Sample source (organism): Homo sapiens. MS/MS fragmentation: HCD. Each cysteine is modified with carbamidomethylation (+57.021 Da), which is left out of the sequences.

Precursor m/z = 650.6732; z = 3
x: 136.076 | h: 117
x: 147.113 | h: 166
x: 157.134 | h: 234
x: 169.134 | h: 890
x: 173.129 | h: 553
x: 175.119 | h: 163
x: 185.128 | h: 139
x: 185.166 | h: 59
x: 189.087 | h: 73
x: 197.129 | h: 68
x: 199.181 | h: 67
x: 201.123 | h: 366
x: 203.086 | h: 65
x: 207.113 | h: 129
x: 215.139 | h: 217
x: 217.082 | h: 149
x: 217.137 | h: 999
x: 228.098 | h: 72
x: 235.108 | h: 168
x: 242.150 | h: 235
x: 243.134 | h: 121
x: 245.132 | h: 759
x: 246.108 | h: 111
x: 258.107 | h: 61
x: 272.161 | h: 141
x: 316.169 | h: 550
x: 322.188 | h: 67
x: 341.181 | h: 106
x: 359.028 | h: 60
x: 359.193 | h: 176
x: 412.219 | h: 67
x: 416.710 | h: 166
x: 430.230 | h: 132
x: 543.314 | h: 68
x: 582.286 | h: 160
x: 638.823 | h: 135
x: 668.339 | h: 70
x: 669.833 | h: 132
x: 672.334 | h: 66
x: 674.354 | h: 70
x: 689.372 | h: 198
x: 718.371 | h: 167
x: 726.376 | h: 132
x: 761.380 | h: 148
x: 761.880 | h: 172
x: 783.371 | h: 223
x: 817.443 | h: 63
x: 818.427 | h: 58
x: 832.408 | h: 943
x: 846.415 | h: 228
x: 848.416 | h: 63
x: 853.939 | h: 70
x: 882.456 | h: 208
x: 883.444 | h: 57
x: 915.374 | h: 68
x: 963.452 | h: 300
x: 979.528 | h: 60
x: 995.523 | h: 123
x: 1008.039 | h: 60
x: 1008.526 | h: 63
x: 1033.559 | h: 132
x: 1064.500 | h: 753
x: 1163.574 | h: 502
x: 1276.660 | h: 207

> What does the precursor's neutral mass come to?
Mass (neutral) 1948.998 Da, computed as (m/z − 1.00728) × 3.

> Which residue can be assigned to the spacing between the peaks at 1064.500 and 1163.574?
Subtraction gives 99.074, which matches the residue mass of valine (V) (99.068).

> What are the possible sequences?
LMALSSAIVTMPHFEFR (99%)

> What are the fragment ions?
internal-AL-CO = 157.134; internal-LS-CO = 173.129; y1 = 175.119; internal-AL = 185.128; internal-LS = 201.123; internal-MA = 203.086; a2 = 217.137; internal-SSA-H2O = 228.098; b2 = 245.132; internal-SSA = 246.108; internal-ALS = 272.161; b3 = 316.169; y2 = 322.188; internal-ALSS = 359.193; y6^2 = 416.710; y9^2 = 582.286; y10^2 = 638.823; b7 = 674.354; y13^2 = 761.380; y13^2 M+1 = 761.880; y6 = 832.408; y7 = 963.452; y8 = 1064.500; y9 = 1163.574; y10 = 1276.660